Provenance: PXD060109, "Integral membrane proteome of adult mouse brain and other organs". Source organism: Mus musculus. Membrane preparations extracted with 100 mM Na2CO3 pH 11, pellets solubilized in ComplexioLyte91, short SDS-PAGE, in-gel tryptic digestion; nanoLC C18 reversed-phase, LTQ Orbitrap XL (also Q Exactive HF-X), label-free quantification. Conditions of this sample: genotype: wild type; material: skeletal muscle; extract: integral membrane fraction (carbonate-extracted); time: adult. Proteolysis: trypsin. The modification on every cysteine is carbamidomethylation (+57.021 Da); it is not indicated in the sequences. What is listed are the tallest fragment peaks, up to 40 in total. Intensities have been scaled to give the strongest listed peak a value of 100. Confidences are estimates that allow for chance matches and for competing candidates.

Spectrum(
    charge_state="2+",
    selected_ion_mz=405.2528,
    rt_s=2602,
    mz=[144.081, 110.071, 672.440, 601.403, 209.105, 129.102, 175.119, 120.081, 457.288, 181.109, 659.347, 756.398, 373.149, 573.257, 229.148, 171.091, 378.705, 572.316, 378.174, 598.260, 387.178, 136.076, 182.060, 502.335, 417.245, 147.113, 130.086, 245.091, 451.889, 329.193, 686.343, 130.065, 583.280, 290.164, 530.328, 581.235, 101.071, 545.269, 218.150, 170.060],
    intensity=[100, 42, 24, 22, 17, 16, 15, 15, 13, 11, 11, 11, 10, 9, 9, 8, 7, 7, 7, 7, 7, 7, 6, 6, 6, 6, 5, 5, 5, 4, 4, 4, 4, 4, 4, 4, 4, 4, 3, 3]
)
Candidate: HAVITLR (0.99)
Mods: none
Error: -1.1 ppm
From protein: ATP-sensitive inward rectifier potassium channel 11 (Kcnj11, Q61743)
Measured neutral mass: 808.491 Da
Order not shown by the fragments: I4-L6
Interpreted peaks: 110.071: imm. H, 672.440: y6, 601.403: y5, 209.105: b2, 175.119: y1, 181.109: a2, 502.335: y4, 290.164: b3-H2O